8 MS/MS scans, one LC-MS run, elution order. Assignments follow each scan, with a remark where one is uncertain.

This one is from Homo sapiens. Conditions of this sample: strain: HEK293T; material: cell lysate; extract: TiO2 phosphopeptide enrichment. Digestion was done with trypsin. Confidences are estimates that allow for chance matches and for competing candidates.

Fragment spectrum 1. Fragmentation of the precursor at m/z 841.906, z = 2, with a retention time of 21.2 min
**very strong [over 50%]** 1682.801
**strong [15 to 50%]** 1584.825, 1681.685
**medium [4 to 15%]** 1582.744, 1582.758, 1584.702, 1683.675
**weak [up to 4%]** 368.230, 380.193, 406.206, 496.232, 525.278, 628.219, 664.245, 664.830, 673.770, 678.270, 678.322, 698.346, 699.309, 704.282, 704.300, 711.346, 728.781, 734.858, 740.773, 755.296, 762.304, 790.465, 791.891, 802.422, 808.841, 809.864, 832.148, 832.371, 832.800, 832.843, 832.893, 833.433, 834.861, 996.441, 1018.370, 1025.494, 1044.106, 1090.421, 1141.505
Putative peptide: AGVQSVGEKES(+79.97)LEAAK (0.55)
Precursor neutral mass: 1681.797 Da
Peak assignments:
832.893 precursor-H2O^2
1141.505 y10
1682.801 precursor

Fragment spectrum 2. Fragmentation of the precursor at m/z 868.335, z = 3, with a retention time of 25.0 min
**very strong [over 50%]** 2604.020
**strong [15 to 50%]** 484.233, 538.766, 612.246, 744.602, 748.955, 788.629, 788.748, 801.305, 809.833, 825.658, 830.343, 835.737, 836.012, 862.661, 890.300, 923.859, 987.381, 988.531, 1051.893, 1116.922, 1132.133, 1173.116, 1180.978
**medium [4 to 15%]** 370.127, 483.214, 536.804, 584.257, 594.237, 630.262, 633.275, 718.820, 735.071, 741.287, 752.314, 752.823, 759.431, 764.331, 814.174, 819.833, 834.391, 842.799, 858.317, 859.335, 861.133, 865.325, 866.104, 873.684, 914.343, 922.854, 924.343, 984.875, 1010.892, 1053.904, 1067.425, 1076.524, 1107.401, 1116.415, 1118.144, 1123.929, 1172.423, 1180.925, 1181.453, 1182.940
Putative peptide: ELEEEEENSDEDELDS(+79.97)HTM(+15.99)VK (0.55) / ELEEEEENS(+79.97)DEDELDSHTM(+15.99)VK (0.20) / ELEEEEENSDEDELDSHT(+79.97)M(+15.99)VK (0.15)
Taxon: Homo sapiens | Precursor neutral mass: 2601.983 Da
Peak assignments for the leading candidate:
483.214 b4-H2O
612.246 b5-H2O
630.262 b5
741.287 b6-H2O
752.314 y13-H3PO4^2
801.305 y13^2
858.317 y14^2
862.661 precursor-NH3^3
914.343 y15-NH3^2
922.854 y15^2
987.381 y16^2
1051.893 y17^2
1067.425 y18-H3PO4^2
1107.401 y18-H2O^2
1116.415 y18^2
1172.423 y19-NH3^2
1180.925 y19^2

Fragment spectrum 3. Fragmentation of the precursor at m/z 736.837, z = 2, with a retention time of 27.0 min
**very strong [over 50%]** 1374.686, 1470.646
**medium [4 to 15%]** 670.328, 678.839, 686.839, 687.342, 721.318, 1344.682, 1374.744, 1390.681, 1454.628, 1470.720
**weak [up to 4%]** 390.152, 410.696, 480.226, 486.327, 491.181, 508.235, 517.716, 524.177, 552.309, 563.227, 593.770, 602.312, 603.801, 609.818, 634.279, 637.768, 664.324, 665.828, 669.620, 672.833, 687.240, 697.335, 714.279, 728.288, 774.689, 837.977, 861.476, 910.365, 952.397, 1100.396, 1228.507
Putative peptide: S(+79.97)SDNKLEETLTR (0.70) / SS(+79.97)DNKLEETLTR (0.15)
Taxon: Homo sapiens | Precursor neutral mass: 1471.659 Da
Peak assignments for the leading candidate:
552.309 y9^2
602.312 y5-NH3
609.818 y10^2
861.476 y7

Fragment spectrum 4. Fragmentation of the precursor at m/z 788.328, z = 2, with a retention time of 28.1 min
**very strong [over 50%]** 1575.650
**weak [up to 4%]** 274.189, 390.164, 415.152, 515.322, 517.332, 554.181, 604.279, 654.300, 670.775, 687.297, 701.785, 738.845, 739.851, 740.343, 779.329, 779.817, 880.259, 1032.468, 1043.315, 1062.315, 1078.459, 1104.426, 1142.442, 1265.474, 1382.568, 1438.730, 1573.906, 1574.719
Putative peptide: HGDEDTY(+79.97)YLQVR (0.55) / HGDEDTYY(+79.97)LQVR (0.25) / HGDEDT(+79.97)YYLQVR (0.10)
Taxon: Homo sapiens | Precursor neutral mass: 1574.641 Da
Peak assignments for the leading candidate:
274.189 y2
515.322 y4
554.181 b5
779.329 precursor-H2O^2
779.817 precursor-NH3^2
880.259 b7-H2O
1043.315 b8-H2O
1575.650 precursor

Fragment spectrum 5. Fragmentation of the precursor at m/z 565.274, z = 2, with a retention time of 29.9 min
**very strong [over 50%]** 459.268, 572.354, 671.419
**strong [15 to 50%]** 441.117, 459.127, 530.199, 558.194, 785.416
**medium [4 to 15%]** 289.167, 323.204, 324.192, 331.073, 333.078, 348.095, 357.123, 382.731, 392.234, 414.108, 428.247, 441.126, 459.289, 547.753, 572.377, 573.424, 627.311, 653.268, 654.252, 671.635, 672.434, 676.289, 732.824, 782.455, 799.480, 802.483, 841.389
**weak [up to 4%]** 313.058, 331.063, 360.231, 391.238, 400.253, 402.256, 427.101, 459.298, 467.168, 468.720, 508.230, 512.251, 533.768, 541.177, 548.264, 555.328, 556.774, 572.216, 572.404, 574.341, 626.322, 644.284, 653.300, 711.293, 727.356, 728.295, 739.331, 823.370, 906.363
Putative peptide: Y(+79.97)SQVLGLGGR (0.99)
Modified residues: phosphorylation on Y1 | Theoretical neutral mass: 1128.5329 Da | Taxon: Homo sapiens | Precursor neutral mass: 1128.533 Da | Residues whose order the peaks leave open: Y1-S2, G8-R10
Peak assignments:
289.167 y3
313.058 b2-H2O
331.073 b2
441.117 b3-H2O
459.127 b3
459.268 y5
530.199 a4
541.177 b4-NH3
555.328 y6-NH3
558.194 b4
572.354 y6
653.268 b5-H2O
654.252 b5-NH3
671.419 y7
728.295 b6
782.455 y8-NH3
799.480 y8
823.370 b7-H2O
841.389 b7

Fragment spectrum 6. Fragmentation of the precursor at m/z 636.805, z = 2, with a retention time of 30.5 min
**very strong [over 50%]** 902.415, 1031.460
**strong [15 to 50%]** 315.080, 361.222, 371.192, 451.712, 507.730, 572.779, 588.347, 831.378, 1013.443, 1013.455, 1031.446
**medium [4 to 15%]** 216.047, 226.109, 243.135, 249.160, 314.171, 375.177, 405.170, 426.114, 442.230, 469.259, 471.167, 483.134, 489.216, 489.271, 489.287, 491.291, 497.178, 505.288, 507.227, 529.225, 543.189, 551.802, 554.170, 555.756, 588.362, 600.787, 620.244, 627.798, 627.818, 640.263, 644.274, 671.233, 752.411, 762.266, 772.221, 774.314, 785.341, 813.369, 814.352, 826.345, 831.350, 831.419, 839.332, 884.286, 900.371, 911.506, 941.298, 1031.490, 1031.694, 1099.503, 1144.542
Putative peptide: GALEAY(+79.97)VQSVR (0.99)
Modified residues: phosphorylation on Y6 | Theoretical neutral mass: 1271.5911 Da | Taxon: Homo sapiens | Precursor neutral mass: 1271.595 Da | Residues whose order the peaks leave open: G1-A2, S9-R11
Peak assignments:
243.135 int(LE)
314.171 int(ALE)
361.222 y3
371.192 b4
442.230 b5
451.712 y7^2
471.167 int(Y(+79.97)VQ)
489.271 y4
507.227 y8-H2O^2
543.189 int(EAY(+79.97)V)
572.779 y9^2
588.347 y5
627.798 precursor-H2O^2
813.369 y6-H2O
814.352 y6-NH3
831.378 y6
902.415 y7
1013.443 y8-H2O
1031.460 y8
1144.542 y9

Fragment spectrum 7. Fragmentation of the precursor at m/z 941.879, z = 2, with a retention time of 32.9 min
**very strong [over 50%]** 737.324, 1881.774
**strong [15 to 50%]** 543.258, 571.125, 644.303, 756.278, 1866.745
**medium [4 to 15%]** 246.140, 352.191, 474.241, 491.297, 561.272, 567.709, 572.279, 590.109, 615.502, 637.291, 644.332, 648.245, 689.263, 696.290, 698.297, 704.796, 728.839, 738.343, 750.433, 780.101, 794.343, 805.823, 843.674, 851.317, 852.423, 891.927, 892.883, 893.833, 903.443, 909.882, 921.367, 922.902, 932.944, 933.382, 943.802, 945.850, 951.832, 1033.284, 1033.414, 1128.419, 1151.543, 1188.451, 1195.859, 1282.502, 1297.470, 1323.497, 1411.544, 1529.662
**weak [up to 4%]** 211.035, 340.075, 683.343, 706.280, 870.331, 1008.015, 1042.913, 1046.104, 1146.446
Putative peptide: MNGVM(+15.99)FPGNSPSY(+79.97)TER (0.50) / M(+15.99)NGVMFPGNSPSY(+79.97)TER (0.10)
Precursor neutral mass: 1881.743 Da
Peak assignments for the leading candidate:
648.245 y4
696.290 b6
892.883 precursor-H3PO4^2
909.882 precursor-CH4SO^2
933.382 precursor-NH3^2
1033.414 y8

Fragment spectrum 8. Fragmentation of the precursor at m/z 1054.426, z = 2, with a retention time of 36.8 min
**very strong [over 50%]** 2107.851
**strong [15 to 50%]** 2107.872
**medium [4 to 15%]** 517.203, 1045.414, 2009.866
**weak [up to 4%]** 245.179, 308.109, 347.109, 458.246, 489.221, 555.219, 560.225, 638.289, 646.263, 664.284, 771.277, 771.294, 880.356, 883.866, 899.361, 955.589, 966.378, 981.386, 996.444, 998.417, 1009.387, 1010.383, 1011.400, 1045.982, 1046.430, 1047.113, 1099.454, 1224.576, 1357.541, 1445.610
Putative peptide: C(+57.02)GEGLFSEETLNDTSGS(+79.97)PK (0.70) / C(+57.02)GEGLFSEETLNDTS(+79.97)GSPK (0.20)
Taxon: Homo sapiens | Precursor neutral mass: 2106.837 Da
Peak assignments for the leading candidate:
517.203 b5
555.219 y5
646.263 b6-H2O
664.284 b6
771.294 y7
880.356 b8
981.386 y9-NH3
998.417 y9
1009.387 b9
1010.383 b9 iso1
1045.414 precursor-H2O^2
1099.454 y10
1357.541 y12
2107.851 precursor